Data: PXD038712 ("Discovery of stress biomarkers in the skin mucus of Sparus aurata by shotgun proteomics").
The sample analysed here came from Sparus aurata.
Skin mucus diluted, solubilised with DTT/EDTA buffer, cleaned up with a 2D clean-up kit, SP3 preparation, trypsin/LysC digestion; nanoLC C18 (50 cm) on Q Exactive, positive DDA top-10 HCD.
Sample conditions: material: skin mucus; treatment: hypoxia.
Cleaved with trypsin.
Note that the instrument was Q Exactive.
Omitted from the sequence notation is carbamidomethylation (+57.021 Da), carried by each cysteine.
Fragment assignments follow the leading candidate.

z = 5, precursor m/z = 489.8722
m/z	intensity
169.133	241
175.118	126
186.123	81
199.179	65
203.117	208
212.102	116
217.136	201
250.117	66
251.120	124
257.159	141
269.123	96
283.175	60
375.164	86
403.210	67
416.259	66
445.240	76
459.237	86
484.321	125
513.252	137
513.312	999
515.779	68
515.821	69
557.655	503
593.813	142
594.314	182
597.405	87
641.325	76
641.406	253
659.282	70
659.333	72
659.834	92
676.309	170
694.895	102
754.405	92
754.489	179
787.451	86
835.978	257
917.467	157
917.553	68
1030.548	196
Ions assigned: y1 175.118 | y3 416.259 | y4 513.312 | y4 2+ 257.159 | y5 641.406 | y6 754.489 | y7 917.553 | y8 2+ 515.821 | y11 2+ 694.895 | y13 2+ 787.451 | y14 2+ 835.978 | y14 3+ 557.655 | b6 676.309 | b6-NH3 659.282 | a2 217.136 | int(GK) 186.123 | int(PN) 212.102 | int(GPN) 269.123 | int(PGK) 283.175 | int(PNY) 375.164 | int(PGKKDD) 641.325
Putative peptide: IMGPNYVPGKKDDLYLKPIQR 0.99
Calculated mass: 2444.3250 Da | Mass error: -0.2 ppm | Matched intensity: 62% | Bond coverage: 11 of 20 | Order taken from the database: I1-Y6, G9-K10, K11-D13, I19-Q20